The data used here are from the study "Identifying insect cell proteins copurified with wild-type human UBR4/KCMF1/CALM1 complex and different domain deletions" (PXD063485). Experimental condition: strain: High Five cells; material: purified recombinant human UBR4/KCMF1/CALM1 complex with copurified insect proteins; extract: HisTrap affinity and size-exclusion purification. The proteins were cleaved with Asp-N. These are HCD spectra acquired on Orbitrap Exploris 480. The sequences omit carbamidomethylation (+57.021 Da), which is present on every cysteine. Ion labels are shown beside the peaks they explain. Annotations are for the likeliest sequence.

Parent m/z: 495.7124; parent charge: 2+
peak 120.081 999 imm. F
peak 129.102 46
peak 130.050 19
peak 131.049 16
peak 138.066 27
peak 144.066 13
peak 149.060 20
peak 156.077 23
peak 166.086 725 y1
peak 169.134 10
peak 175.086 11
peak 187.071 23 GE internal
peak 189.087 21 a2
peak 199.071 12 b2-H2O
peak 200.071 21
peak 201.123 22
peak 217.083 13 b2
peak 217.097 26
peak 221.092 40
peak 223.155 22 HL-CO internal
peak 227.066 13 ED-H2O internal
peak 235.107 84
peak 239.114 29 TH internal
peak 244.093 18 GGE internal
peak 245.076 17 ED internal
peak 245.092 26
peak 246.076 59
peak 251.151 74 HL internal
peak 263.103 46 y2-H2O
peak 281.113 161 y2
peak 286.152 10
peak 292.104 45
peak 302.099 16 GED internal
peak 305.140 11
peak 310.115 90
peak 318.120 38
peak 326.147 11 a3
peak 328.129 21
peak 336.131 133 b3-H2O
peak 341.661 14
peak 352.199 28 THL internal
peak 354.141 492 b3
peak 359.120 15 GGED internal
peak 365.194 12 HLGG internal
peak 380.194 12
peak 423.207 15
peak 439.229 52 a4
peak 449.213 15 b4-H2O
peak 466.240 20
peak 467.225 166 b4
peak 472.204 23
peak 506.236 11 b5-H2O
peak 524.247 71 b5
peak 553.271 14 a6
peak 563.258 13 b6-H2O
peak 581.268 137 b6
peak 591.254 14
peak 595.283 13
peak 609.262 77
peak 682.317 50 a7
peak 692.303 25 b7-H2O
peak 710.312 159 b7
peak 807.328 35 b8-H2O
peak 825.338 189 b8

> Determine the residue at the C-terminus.
F, that is, phenylalanine.

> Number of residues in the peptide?
Its length is 9 residues.

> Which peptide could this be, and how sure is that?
{"DTHLGGEDF": "99%"}

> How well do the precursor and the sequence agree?
From the calculated m/z, 495.7118, an error of +1.2 ppm follows.